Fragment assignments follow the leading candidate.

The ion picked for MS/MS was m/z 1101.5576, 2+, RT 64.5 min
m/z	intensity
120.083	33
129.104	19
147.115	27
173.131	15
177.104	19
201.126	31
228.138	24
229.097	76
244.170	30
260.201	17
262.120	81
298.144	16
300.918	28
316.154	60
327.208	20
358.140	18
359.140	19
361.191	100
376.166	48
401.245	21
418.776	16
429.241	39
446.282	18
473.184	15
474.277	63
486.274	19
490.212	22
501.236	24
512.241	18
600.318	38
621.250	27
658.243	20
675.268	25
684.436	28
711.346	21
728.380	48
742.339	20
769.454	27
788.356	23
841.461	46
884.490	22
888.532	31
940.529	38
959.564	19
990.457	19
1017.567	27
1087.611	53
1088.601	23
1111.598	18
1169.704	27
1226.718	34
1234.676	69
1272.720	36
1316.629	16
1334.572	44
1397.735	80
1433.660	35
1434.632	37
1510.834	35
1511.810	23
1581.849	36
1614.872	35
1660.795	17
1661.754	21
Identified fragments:
120.083: imm F
129.104: y1-H2O+
147.115: y1+
229.097: b2+
244.170: y2+
359.140: b3-NH3+
376.166: b3+
473.184: b4-NH3+
486.274: y4+
490.212: b4+
600.318: y5+
621.250: b5+
675.268: b6-NH3+
711.346: y6-NH3+
728.380: y6+
788.356: b7-NH3+
841.461: y7+
940.529: y8+
1087.611: y9+
1234.676: y10+
1397.735: y11+
1510.834: y12+
1581.849: y13+
Top hit: NNFNMALYFFVIQNNQPK, 99%
PTMs: none; Matched intensity: 41%; Cleavages seen: 15 of 17; Observed mass: 2201.101 Da

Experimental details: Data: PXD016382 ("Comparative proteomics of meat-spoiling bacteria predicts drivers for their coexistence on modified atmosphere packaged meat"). Sample conditions: material: bacterial cells; medium: meat simulation medium; time: exponential growth phase. Peptides were generated by digestion with trypsin. Recorded with HCD fragmentation (instrument: Q Exactive HF-X).